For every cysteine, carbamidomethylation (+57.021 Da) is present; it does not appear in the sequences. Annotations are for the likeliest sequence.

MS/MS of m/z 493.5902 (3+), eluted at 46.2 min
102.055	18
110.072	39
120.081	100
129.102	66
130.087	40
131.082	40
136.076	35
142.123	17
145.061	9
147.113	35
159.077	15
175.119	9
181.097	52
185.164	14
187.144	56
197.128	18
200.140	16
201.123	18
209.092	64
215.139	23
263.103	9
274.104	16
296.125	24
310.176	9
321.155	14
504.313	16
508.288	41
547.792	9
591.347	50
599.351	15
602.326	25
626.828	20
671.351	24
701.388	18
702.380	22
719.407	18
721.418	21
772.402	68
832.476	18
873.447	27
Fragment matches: 102.055: a1 | 120.081: imm. F | 129.102: y1-H2O | 130.087: y1-NH3 | 147.113: y1 | 209.092: b2-H2O | 296.125: b3-H2O | 504.313: y5 | 547.792: y10 2+ | 591.347: y6 | 626.828: y12 2+ | 701.388: y7-H2O | 702.380: y7-NH3 | 719.407: y7 | 832.476: y8
Candidate sequences:
  EPSAFDLQSGATKK, 0.99
Calculated monoisotopic mass: 1477.7413 Da | Share of listed intensity explained: 45% | Cleavages seen: 7 of 13 | Neutral mass: 1477.749 Da | Specificity: one end was not made by the enzyme | Order not fixed by the main ion series: E1-P2, S3-A4, F5-D6, G10-K13

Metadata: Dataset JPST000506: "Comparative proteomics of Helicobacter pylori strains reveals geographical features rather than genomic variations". Sample details: organism: Helicobacter pylori. enzyme=trypsin.